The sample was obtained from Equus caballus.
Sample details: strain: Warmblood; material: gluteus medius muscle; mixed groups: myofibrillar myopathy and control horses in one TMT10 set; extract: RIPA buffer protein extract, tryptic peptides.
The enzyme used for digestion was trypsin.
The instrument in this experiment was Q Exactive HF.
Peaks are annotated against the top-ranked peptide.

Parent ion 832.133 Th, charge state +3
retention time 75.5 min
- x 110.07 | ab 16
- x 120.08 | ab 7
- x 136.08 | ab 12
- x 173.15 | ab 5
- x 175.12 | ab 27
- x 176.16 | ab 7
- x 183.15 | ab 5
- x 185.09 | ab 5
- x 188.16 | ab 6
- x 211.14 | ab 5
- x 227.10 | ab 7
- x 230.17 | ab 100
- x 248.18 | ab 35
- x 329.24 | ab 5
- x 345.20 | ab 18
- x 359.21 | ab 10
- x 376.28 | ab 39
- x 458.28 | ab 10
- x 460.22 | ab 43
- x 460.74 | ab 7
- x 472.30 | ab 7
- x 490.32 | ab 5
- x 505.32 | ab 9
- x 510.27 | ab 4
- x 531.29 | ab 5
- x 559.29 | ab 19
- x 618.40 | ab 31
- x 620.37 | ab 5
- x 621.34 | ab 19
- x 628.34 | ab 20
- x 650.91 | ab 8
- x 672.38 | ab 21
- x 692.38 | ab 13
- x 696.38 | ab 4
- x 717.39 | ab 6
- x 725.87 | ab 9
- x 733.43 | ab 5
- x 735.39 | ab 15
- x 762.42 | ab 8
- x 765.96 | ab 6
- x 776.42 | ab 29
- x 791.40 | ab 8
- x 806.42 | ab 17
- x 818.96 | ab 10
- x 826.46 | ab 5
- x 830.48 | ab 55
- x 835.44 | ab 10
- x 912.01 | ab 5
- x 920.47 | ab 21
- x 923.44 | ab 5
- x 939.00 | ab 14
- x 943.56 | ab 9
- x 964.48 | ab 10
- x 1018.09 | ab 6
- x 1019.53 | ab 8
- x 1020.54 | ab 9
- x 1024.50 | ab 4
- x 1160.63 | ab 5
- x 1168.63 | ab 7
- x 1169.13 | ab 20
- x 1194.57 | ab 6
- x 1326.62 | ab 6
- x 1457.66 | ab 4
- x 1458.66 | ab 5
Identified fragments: 376.28 -> y1+ | 505.32 -> y2+ | 618.40 -> y3+ | 733.43 -> y4+ | 830.48 -> y5+ | 943.56 -> y6+ | 650.91 -> y7++ | 765.96 -> y9++ | 912.01 -> y11++ | 1018.09 -> y13++ | 345.20 -> b1+ | 460.22 -> b2+ | 559.29 -> b3+ | 672.38 -> b4+ | 835.44 -> b5+ | 964.48 -> b6+ | 1194.57 -> b8+ | 776.42 -> b9++ | 939.00 -> b12++ | 531.29 -> a3+ | 826.46 -> parent-NH3+++ | 183.15 -> internal LP-CO | 211.14 -> internal LP | 136.08 -> immonium Y | 230.17 -> cleaved tag
Proposed sequence: [+229.1629]-DDVLYETEK[+229.1629]LPDLEK[+229.1629]
Match confidence: 99%
Formula: C104[13C]12H187N20[15N]3O36; Calculated monoisotopic mass: 2493.3823 Da; Explained intensity: 55%; Bond coverage: 13 of 14; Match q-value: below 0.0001; Measured neutral mass: 2493.377 Da; Order taken from the database: T7-E8